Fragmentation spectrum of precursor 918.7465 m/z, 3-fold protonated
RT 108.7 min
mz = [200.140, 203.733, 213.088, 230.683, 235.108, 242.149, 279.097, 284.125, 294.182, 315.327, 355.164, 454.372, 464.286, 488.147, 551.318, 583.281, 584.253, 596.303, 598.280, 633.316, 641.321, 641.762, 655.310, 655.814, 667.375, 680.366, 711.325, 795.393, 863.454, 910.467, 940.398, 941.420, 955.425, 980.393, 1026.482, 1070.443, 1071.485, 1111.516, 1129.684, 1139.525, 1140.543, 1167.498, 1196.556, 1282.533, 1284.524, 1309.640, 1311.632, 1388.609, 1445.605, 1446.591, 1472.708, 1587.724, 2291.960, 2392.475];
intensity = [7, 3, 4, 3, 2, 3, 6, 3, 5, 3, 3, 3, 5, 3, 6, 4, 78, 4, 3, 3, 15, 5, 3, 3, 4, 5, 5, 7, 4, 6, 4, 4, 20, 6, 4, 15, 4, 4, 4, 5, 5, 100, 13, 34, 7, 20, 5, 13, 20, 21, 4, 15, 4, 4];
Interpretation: AKPEGALQN[Deamidated]NDGLYDPDC[Carbamidomethyl]DESGLFK (80%) or AKPEGALQ[Deamidated]NNDGLYDPDC[Carbamidomethyl]DESGLFK (15%)
Positional isomers that this scan does not fully resolve.
Organism: Homo sapiens | Precursor neutral mass: 2753.218 Da
Annotation (first sequence):
- b2, 200.140
- internal-DP, 213.088
- internal-LQ, 242.149
- internal-YD, 279.097
- internal-PEG, 284.125
- y2, 294.182
- internal-PEGA, 355.164
- y4, 464.286
- internal-DPDC[Carbamidomethyl], 488.147
- y5, 551.318
- y10^2, 584.253
- internal-PEGALQ, 596.303
- y11^2, 641.762
- b13^2, 655.310
- b13^2 M+1, 655.814
- b7, 667.375
- y6, 680.366
- y7, 795.393
- b9, 910.467
- y8, 955.425
- y17^2, 980.393
- y9, 1070.443
- b11, 1139.525
- y10, 1167.498
- b12, 1196.556
- y11, 1282.533
- b13, 1309.640
- y12, 1445.605
- b14, 1472.708
- b15, 1587.724

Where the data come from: The biological source of the sample is Homo sapiens. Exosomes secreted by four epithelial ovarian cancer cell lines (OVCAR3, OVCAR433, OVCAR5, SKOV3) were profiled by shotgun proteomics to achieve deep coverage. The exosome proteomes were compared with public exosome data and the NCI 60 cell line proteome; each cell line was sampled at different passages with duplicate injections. Experimental condition: strain: OVCAR3; material: exosomes from cell culture; health: epithelial ovarian cancer; method: Q Exactive LC-MS/MS. The protease here was trypsin. The fragmentation method was HCD.